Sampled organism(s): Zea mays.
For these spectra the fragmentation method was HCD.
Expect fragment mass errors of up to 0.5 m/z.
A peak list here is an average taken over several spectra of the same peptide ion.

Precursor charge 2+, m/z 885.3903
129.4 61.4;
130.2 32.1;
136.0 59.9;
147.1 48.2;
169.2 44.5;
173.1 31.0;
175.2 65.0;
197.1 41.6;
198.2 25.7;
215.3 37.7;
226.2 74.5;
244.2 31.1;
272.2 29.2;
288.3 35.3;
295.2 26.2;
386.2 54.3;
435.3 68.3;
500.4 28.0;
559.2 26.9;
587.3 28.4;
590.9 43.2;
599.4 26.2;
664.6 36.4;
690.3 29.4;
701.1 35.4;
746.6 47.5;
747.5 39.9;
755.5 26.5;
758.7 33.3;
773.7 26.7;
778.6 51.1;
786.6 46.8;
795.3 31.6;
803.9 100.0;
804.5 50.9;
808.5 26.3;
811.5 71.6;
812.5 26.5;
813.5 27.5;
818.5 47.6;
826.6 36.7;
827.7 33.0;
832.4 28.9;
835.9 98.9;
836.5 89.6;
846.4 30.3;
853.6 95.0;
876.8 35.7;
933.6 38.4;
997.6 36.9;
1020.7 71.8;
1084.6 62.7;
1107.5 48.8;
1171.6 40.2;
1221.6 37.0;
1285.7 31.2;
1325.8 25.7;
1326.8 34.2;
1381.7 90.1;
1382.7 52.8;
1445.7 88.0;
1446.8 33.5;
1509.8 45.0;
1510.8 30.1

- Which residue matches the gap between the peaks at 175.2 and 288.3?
  Taking the difference yields 113.1, in agreement with leucine or isoleucine (L/I), residue mass 113.1.

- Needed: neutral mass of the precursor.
  The m/z less the proton mass (1.00728), all multiplied by 2, is 1768.766 Da.

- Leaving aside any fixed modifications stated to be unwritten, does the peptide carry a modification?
  Yes, the peptide has carbamidomethylation on C4 and oxidation on M9.

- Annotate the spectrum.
    169.2 a2
  175.2 y1
  197.1 b2
  288.3 y2
  435.3 y3
  599.4 b5
  664.6 y5
  811.5 y6
  812.5 y6 isotope
  835.9 y13 2+
  876.8 precursor-H2O 2+
  997.6 y7
  1084.6 y8
  1171.6 y9
  1285.7 y10
  1445.7 y11
  1446.8 y11 isotope

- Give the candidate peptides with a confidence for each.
  - VPQC(cam)NSSWM(ox)NDFIR (0.85)
- VPQC(cam)NSSW(ox)MNDFIR (0.15)
The peaks do not settle the modification site.

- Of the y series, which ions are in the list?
  y1, y2, y3, y5, y6, y7, y8, y9, y10, y11 and y13.